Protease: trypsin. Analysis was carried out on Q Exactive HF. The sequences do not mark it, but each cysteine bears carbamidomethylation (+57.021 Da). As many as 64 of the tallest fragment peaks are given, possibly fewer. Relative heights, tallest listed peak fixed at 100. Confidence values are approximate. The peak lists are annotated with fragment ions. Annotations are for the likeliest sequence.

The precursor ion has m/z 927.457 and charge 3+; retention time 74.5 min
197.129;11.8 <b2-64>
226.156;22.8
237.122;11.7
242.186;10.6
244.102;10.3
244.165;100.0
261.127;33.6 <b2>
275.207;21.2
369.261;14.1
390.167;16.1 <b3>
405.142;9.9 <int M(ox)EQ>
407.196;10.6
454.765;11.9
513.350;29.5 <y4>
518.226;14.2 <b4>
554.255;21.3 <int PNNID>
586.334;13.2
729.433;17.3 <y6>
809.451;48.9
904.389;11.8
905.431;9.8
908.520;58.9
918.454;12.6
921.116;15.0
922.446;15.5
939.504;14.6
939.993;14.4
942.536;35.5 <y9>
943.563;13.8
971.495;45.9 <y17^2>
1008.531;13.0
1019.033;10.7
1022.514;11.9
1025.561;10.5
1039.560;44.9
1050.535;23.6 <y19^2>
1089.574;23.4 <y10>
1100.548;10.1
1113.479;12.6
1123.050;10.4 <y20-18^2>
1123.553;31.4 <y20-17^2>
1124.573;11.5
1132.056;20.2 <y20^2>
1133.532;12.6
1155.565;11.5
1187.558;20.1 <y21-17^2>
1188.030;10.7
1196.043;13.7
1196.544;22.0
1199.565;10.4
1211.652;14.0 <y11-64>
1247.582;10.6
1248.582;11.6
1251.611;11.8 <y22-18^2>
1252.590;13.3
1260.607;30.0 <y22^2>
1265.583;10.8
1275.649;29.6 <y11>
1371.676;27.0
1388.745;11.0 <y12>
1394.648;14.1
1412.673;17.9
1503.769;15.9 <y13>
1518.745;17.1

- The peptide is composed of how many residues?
  It contains 24 residues.

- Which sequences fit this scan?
  LM(ox)EQYGTPNNIDIWM(ox)GGVSEPLKR (0.90)

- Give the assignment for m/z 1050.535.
  The peak at m/z 1050.535 is the ion y19^2, which here means the last 19 residues (GTPNNIDIWMGGVSEPLKR), charge 2+.

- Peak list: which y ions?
  y4, y6, y9, y10, y11, y12, y13, y17, y19, y20 and y22.